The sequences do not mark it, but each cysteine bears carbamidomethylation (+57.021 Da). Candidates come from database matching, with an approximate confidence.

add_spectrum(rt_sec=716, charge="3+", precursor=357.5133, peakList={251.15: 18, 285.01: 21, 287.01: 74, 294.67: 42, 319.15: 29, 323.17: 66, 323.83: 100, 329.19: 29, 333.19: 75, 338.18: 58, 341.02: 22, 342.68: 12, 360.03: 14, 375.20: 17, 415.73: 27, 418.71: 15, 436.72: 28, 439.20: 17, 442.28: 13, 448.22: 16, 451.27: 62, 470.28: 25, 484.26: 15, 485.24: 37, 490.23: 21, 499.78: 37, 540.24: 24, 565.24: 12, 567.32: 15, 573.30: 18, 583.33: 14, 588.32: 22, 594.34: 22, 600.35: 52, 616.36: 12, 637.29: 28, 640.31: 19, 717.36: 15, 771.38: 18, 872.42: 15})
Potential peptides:
  TPTSHVDWK 99%
Mods: none
Elemental formula: C48H71N13O15
Theoretical neutral mass: 1069.5193 Da
Bond coverage: 6 of 8
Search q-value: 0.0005
Organism: Myxococcus xanthus
Measured neutral mass: 1069.518 Da
Order not fixed by the main ion series: H5-V6, W8-K9
Fragment annotation: 323.83 y8+++, 333.19 y2, 342.68 y5++, 436.72 y7++, 448.22 y3, 485.24 y8++, 771.38 y6, 872.42 y7

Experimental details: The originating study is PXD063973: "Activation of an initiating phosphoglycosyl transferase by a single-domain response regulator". organism=Myxococcus xanthus DK 1622. Proteolysis was carried out with trypsin. Instrument: Orbitrap Exploris 480, HCD.